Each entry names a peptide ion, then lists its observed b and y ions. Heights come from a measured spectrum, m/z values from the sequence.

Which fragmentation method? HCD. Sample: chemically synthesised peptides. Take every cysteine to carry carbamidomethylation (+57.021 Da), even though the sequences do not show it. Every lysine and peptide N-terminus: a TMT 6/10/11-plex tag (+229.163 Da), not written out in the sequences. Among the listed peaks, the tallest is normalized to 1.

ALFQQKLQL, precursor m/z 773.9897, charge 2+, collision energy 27
260.160, 0.03 (y(2))
301.207, 0.28 (b(1))
414.291, 0.28 (b(2))
561.360, 0.20 (b(3))
587.871, 0.28 (b(6)++)
644.413, 0.58 (b(7)++)
689.418, 0.11 (b(4))
708.442, 1.00 (b(8)++)
730.502, 0.09 (y(4))
817.477, 0.07 (b(5))
858.561, 0.09 (y(5))
986.620, 0.11 (y(6))
1133.688, 0.13 (y(7))
1246.772, 0.10 (y(8))
1287.819, 0.02 (b(7))

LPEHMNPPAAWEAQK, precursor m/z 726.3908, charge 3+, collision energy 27
343.254, 0.04 (b(1))
353.708, 0.15 (b(4)++)
376.276, 0.08 (y(1))
419.228, 0.07 (b(5)++)
445.750, 0.01 (y(5)++)
476.250, 0.47 (b(6)++)
504.334, 0.10 (y(2))
524.776, 0.21 (b(7)++)
565.314, 0.04 (y(8)++)
569.350, 0.06 (b(3))
573.302, 0.01 (b(8)++)
575.371, 0.18 (y(3))
608.821, 0.12 (b(9)++)
613.840, 1.00 (y(9)++)
644.339, 0.19 (b(10)++)
670.862, 0.04 (y(10)++)
704.414, 0.15 (y(4))
706.409, 0.08 (b(4))
737.379, 0.05 (b(11)++)
801.900, 0.08 (b(12)++)
837.449, 0.09 (b(5))
890.493, 0.11 (y(5))
951.492, 0.29 (b(6))
961.530, 0.06 (y(6))
1032.568, 0.02 (y(7))
1129.620, 0.09 (y(8))
1226.673, 0.07 (y(9))
1340.716, 0.01 (y(10))

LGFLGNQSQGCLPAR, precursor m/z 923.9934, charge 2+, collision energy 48
175.119, 0.79 (y(1))
246.156, 0.07 (y(2))
343.209, 0.38 (y(3))
343.254, 0.67 (b(1))
400.276, 1.00 (b(2))
456.293, 0.12 (y(4))
547.344, 0.83 (b(3))
616.324, 0.05 (y(5))
660.428, 0.30 (b(4))
673.345, 0.09 (y(6))
717.450, 0.23 (b(5))
801.404, 0.05 (y(7))
831.493, 0.21 (b(6))
888.436, 0.04 (y(8))
959.551, 0.07 (b(7))
1046.583, 0.02 (b(8))
1187.559, 0.05 (y(11))
1300.643, 0.02 (y(12))
1504.778, 0.03 (b(12))

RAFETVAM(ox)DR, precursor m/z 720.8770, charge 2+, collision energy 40
175.119, 1.00 (y(1))
290.146, 0.11 (y(2))
386.271, 0.15 (b(1))
417.737, 0.10 (b(5)++)
457.308, 0.03 (b(2))
467.271, 0.12 (b(6)++)
502.790, 0.17 (b(7)++)
604.377, 0.02 (b(3))
733.419, 0.09 (b(4))
834.467, 0.07 (b(5))
933.536, 0.08 (b(6))
1004.573, 0.07 (b(7))

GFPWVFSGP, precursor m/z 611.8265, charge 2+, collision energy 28
116.071, 0.59 (y(1))
173.092, 0.59 (y(2))
260.124, 0.23 (y(3))
407.193, 0.20 (y(4))
434.260, 0.16 (b(2))
717.392, 0.53 (b(4))
816.461, 1.00 (b(5))
963.529, 0.39 (b(6))
1050.561, 0.39 (b(7))
1107.583, 0.31 (b(8))

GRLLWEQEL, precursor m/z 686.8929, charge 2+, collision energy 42
132.102, 0.43 (y(1))
261.145, 0.05 (y(2))
287.192, 0.05 (b(1))
335.234, 0.23 (b(4)++)
428.274, 0.28 (b(5)++)
443.293, 0.32 (b(2))
492.795, 1.00 (b(6)++)
556.377, 0.25 (b(3))
556.824, 0.47 (b(7)++)
621.346, 0.25 (b(8)++)
669.461, 0.18 (b(4))
855.540, 0.18 (b(5))
930.493, 0.05 (y(7))
984.583, 0.32 (b(6))
1112.641, 0.05 (b(7))

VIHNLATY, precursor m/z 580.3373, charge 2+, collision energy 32
182.081, 0.03 (y(1))
283.129, 0.08 (y(2))
329.239, 0.02 (b(1))
347.216, 1.00 (b(4)++)
403.758, 0.54 (b(5)++)
439.276, 0.27 (b(6)++)
442.323, 0.08 (b(2))
489.800, 0.05 (b(7)++)
579.382, 0.11 (b(3))
693.424, 0.08 (b(4))
806.509, 0.05 (b(5))
877.546, 0.03 (b(6))

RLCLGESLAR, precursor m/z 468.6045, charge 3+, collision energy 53
175.119, 1.00 (y(1))
193.639, 0.31 (b(1)++)
246.156, 0.23 (y(2))
250.181, 0.03 (b(2)++)
330.197, 0.11 (b(3)++)
359.240, 0.10 (y(3))
386.271, 0.12 (b(1))
386.739, 0.03 (b(4)++)
415.249, 0.19 (b(5)++)
446.272, 0.25 (y(4))
479.771, 0.14 (b(6)++)
499.355, 0.30 (b(2))
523.287, 0.02 (b(7)++)
575.315, 0.04 (y(5))
632.336, 0.14 (y(6))
659.386, 0.03 (b(3))
745.420, 0.03 (y(7))
829.492, 0.02 (b(5))
905.451, 0.02 (y(8))
958.534, 0.02 (b(6))
1018.535, 0.03 (y(9))

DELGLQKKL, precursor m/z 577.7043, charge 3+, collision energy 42
345.197, 1.00 (b(1))
423.812, 0.13 (y(3)++)
474.240, 0.97 (b(2))
487.842, 0.23 (y(4)++)
489.360, 0.48 (y(2))
544.384, 0.17 (y(5)++)
572.895, 0.49 (y(6)++)
587.324, 0.52 (b(3))
621.877, 0.25 (b(7)++)
629.437, 0.45 (y(7)++)
644.345, 0.61 (b(4))
693.958, 0.53 (y(8)++)
757.429, 0.34 (b(5))
846.618, 0.13 (y(3))
885.488, 0.38 (b(6))
974.676, 0.16 (y(4))

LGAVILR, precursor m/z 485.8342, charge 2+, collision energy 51
175.119, 0.60 (y(1))
288.203, 0.11 (y(2))
343.254, 0.14 (b(1))
400.276, 0.45 (b(2))
401.287, 0.08 (y(3))
471.313, 1.00 (b(3))
500.355, 0.02 (y(4))
570.381, 0.27 (b(4))
571.393, 0.05 (y(5))
628.414, 0.03 (y(6))
683.465, 0.01 (b(5))

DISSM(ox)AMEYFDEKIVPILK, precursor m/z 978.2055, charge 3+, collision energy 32
345.197, 0.14 (b(1))
376.276, 0.13 (y(1))
458.281, 0.10 (b(2))
489.360, 0.09 (y(2))
545.313, 0.06 (b(3))
632.345, 0.03 (b(4))
634.957, 0.13 (y(7)++)
699.497, 1.00 (y(4))
756.992, 0.05 (y(9)++)
779.381, 0.03 (b(5))
798.565, 0.17 (y(5))
830.526, 0.05 (y(10)++)
850.418, 0.03 (b(6))
911.649, 0.07 (y(6))
912.058, 0.09 (y(11)++)
976.579, 0.03 (y(12)++)
981.458, 0.02 (b(7))
1011.484, 0.08 (b(13)++)
1042.099, 0.03 (y(13)++)
1068.026, 0.07 (b(14)++)
1077.618, 0.04 (y(14)++)
1110.501, 0.03 (b(8))
1117.560, 0.15 (b(15)++)
1238.168, 0.02 (y(17)++)
1279.170, 0.01 (b(18)++)
1535.660, 0.03 (b(11))

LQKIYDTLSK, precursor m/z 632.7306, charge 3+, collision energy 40
343.254, 0.57 (b(1))
376.276, 0.64 (y(1))
414.789, 0.48 (b(3)++)
463.308, 0.51 (y(2))
471.331, 0.43 (b(4)++)
552.863, 0.13 (b(5)++)
576.392, 0.20 (y(3))
610.376, 1.00 (b(6)++)
660.900, 0.23 (b(7)++)
677.440, 0.68 (y(4))
713.440, 0.08 (y(8)++)
717.442, 0.10 (b(8)++)
760.958, 0.08 (b(9)++)
777.469, 0.17 (y(9)++)
792.466, 0.29 (y(5))
828.571, 0.11 (b(3))
941.655, 0.07 (b(4))
955.530, 0.35 (y(6))
1068.614, 0.15 (y(7))
1219.745, 0.15 (b(6))
1320.793, 0.04 (b(7))
1520.909, 0.13 (b(9))